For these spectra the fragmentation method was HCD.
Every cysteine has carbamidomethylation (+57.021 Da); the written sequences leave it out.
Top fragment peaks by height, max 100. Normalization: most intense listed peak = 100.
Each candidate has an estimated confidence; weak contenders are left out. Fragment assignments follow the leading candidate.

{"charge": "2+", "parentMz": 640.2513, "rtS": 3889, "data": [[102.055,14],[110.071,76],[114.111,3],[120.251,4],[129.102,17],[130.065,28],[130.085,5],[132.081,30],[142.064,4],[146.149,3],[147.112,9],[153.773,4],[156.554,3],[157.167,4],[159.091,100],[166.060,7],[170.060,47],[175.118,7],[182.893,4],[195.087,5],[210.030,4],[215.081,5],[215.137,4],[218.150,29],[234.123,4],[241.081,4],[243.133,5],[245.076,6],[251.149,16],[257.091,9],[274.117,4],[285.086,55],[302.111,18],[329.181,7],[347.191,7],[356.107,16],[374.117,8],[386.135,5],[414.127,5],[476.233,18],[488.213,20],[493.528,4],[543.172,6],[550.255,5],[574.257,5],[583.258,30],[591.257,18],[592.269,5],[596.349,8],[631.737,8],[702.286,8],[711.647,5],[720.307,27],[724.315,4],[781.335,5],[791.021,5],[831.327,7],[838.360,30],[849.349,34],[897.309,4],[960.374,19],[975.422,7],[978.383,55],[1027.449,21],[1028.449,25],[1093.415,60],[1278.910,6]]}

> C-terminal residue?
Residue: lysine (K).

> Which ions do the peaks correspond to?
102.055 Imm-E; 129.102 y1-H2O; 130.085 y1-NH3; 147.112 y1; 159.091 Imm-W; 218.150 y2; 245.076 DE internal; 274.117 a2; 302.111 b2; 329.181 y3-H2O; 347.191 y3; 356.107 DEE-H2O internal; 374.117 DEE internal; 476.233 y4; 591.257 y5; 631.737 prec-NH3²⁺; 702.286 y6-H2O; 720.307 y6; 831.327 y7-H2O; 849.349 y7; 960.374 y8-H2O; 978.383 y8; 1093.415 y9

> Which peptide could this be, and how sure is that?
{"WDEEEDEEAK": "confident"}